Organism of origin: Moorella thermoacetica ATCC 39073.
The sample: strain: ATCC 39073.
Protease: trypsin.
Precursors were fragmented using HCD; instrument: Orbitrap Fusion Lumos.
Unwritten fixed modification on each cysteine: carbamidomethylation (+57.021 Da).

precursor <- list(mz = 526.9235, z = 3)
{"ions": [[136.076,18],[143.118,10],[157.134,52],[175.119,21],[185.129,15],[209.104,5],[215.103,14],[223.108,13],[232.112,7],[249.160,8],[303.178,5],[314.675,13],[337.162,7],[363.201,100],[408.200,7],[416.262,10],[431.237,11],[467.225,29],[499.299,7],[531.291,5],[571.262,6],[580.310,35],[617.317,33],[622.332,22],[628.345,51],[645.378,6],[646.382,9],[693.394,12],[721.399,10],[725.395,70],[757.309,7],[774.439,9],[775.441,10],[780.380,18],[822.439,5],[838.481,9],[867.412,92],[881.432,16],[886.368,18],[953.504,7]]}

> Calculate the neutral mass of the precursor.
Multiplying (m/z − 1.00728) by 3 gives a neutral mass of 1577.749 Da.

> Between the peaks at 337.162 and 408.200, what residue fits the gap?
Taking the difference yields 71.038, in agreement with alanine (A), residue mass 71.037.

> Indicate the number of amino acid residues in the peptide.
A total of 13 residues.

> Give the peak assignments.
175.119 → y1+ +R
467.225 → y3+ +YE
580.310 → y4+ +I
693.394 → y5+ +I
822.439 → y6+ +E
209.104 → b2+ +AH
337.162 → b3+ +Q
408.200 → b4+ +A
571.262 → b5+ +Y
886.368 → b8+ +GEE
136.076 → immonium Y

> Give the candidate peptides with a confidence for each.
AHQAYGEEIIYER
Match probability: 0.99
Alternatives: -
Looks chimeric with: VDLPPDAVAR/2 at m/z 526.79, with b2+ 215.103, y4+ 416.262, y5+ 531.291, y6+ 628.345, y7+ 725.395, y8+ 838.481, y9+ 953.504